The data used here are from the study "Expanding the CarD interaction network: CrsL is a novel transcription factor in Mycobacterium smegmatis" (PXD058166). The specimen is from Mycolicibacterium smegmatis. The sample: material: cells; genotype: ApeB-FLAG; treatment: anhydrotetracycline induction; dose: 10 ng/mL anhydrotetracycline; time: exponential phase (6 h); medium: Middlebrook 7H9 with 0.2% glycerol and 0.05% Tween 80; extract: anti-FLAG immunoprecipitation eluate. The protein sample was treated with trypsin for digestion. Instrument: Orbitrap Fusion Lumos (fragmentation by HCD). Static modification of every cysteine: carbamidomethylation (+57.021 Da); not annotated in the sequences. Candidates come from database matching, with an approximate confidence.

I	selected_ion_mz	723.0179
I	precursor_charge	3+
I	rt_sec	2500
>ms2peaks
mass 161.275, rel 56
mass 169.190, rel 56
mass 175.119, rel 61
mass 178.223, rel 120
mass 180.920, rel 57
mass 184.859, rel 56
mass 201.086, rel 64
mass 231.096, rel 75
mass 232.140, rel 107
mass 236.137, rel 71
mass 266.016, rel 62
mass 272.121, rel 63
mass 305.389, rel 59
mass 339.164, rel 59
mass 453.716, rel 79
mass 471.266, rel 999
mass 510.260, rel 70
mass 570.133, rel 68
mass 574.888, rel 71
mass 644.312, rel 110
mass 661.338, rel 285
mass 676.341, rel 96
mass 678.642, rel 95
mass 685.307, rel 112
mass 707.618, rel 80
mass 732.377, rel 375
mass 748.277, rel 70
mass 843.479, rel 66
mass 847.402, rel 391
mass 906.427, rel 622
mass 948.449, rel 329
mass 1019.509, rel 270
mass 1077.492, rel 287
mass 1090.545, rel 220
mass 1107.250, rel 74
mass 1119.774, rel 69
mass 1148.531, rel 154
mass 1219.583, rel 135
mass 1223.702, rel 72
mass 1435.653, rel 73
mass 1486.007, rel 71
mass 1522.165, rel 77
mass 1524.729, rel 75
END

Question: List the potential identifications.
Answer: {"LRDAGYTELAETDAW[Trp->Kynurenin]PAAGR": "90%"}

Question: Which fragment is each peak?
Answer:
175.119 y1
232.140 y2
471.266 y5
236.137 y5^2
661.338 y6
732.377 y7
847.402 y8
948.449 y9
1077.492 y10
1148.531 y11
676.341 b6
906.427 b8
453.716 b8^2
1019.509 b9
510.260 b9^2
1090.545 b10
1219.583 b11
1435.653 b13
644.312 y6-NH3
201.086 int AE
231.096 int TE

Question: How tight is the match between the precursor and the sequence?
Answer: The error is -1.1 ppm, given a calculated m/z of 723.0187.

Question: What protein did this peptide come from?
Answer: Probable M18 family aminopeptidase 2 (apeB, I7FLC6), residues 29 to 48.

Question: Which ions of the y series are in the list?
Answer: y1, y2, y5, y6, y7, y8, y9, y10 and y11.